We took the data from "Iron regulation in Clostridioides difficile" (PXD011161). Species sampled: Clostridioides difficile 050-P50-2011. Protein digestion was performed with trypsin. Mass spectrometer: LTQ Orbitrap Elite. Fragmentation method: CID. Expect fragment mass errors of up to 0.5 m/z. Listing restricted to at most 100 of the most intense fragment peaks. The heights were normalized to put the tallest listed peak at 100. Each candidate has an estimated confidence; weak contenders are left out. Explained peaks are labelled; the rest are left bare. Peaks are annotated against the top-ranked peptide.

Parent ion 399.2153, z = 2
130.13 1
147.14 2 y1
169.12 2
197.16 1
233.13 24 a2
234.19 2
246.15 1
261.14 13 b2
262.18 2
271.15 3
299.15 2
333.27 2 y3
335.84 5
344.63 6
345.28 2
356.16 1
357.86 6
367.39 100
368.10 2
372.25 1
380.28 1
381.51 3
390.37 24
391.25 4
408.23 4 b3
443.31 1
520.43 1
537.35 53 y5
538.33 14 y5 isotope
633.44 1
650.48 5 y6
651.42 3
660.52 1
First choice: M[Oxidation]LFGSVK
Confidence in the match: confident
Modified residues: oxidation on M1
Elemental formula: C36H60N8O10S
Precursor error: +0.9 ppm
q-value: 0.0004